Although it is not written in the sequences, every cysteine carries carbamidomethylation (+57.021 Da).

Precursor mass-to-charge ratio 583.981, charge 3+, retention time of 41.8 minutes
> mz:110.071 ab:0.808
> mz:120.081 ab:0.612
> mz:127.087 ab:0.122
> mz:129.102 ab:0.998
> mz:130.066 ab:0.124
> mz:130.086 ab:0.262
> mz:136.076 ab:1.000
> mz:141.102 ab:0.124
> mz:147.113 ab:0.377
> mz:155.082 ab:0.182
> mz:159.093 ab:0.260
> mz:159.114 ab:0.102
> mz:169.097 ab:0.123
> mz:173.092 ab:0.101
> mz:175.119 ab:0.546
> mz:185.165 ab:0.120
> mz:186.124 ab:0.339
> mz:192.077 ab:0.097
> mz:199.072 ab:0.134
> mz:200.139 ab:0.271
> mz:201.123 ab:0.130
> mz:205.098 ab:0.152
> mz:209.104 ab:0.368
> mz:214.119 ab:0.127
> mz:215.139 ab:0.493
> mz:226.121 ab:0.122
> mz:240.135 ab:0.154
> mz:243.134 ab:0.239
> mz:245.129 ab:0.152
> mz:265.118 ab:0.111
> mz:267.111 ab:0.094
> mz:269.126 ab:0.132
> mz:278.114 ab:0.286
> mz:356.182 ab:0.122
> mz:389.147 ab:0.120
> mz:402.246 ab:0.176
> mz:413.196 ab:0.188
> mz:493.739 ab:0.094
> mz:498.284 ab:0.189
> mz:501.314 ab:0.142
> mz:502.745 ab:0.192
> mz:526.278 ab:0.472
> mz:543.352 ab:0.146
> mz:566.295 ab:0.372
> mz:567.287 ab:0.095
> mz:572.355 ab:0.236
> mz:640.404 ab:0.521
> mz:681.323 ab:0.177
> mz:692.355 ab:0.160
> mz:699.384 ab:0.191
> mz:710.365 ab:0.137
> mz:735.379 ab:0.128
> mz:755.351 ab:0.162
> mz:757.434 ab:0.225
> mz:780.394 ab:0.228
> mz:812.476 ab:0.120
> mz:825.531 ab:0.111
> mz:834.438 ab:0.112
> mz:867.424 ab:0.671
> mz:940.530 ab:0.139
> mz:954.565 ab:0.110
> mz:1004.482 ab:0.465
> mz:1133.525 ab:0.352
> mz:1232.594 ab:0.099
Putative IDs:
* EKPFVYTQGQAVLNR (confidence 90%)
Elemental formula: C79H124N22O23 | Calculated mass: 1748.9210 Da | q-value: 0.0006 | Protein: Aminopeptidase B (RNPEP, G1TWU9) | Taxon: Oryctolagus cuniculus | Residues the ladder does not order: E1-Q8, G9-Q10, L13-N14
Fragment assignments:
175.12: y1
402.25: y3
501.31: y4
572.36: y5
757.43: y7
566.30: y10-18^2
240.14: b2-18
169.10: b3-18^2
1232.59: b11-17
120.08: immonium F
136.08: immonium Y
Probable co-eluting peptide: AHFGLPSVEAEDKEGKPPISVK (4+), giving y1 147.11, b2 209.10, b4 413.20, b5 526.28, y5 543.35, y6 640.40, b7 710.37, y9 954.57

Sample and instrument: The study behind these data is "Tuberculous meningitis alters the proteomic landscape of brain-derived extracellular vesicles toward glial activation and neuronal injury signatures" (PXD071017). Source organism: Oryctolagus cuniculus. Sample details: material: brain-derived extracellular vesicles. Proteins were cut into peptides with trypsin. The mass spectrometer was Orbitrap Exploris 240.